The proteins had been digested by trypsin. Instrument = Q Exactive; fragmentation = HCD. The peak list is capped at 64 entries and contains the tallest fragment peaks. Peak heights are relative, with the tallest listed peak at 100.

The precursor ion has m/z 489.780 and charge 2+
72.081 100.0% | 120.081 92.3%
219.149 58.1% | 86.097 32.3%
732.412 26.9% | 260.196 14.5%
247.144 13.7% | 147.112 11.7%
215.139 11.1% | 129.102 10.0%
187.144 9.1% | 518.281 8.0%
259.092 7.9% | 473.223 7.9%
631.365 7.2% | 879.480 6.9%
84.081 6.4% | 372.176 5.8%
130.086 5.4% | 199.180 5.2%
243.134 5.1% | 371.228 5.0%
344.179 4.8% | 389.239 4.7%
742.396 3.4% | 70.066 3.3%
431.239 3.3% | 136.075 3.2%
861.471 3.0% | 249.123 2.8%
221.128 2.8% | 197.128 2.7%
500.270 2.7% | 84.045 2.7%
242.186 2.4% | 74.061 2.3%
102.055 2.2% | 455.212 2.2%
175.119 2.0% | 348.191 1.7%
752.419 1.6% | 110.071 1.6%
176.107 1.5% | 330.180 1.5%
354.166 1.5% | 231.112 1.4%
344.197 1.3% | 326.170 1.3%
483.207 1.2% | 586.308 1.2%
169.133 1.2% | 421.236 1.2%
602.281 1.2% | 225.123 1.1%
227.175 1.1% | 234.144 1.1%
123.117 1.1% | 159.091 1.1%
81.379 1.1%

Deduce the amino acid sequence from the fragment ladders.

Precursor m/z = 489.780, charge = 2+, neutral mass = 977.545 Da.

The y ions, taken from the C-terminus, build up from water plus a proton (19.018):
y1 147.112: +128.094 = K
y2 260.196: +113.084 = L/I
y3 389.239: +129.043 = E
y4 518.281: +129.042 = E
y5 631.365: +113.084 = L/I
y6 732.412: +101.047 = T
y7 879.480: +147.068 = F
Last y -> MH+ (whole peptide): 99.07 = V

In the b series, reading runs from the N-terminus and begins at a proton (1.007):
b2 247.144: +246.137 = a gap, perhaps F + V
b3 348.191: +101.047 = T

The matched peptide is VFTLEELK, calculated mass 977.543 Da. These steps cannot tell L from I.

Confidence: 0.99
Peak identities:
ion	m/z
y1	147.112
y2	260.196
y3	389.239
y4	518.281
y5	631.365
y6	732.412
y7	879.480
b2	247.144
b3	348.191
y1-H2O	129.102
y1-NH3	130.086
y2-H2O	242.186
y3-H2O	371.228
y4-H2O	500.270
y7-H2O	861.471
y7-H2O^2	431.239
b3-H2O	330.180
a2	219.149
int(TL-CO)	187.144
int(TL-H2O)	197.128
int(TL)	215.139
int(FT-CO)	221.128
int(LE-H2O)	225.123
int(FT-H2O)	231.112
int(LE)	243.134
int(FT)	249.123
int(EE)	259.092
int(TLE-H2O)	326.170
int(TLE)	344.179
int(LEE-H2O)	354.166
int(LEE)	372.176
int(TLEE)	473.223
immonium V	72.081
immonium T	74.061
immonium E-H2O	84.045
immonium K-NH3	84.081
immonium L/I	86.097
immonium E	102.055
immonium F	120.081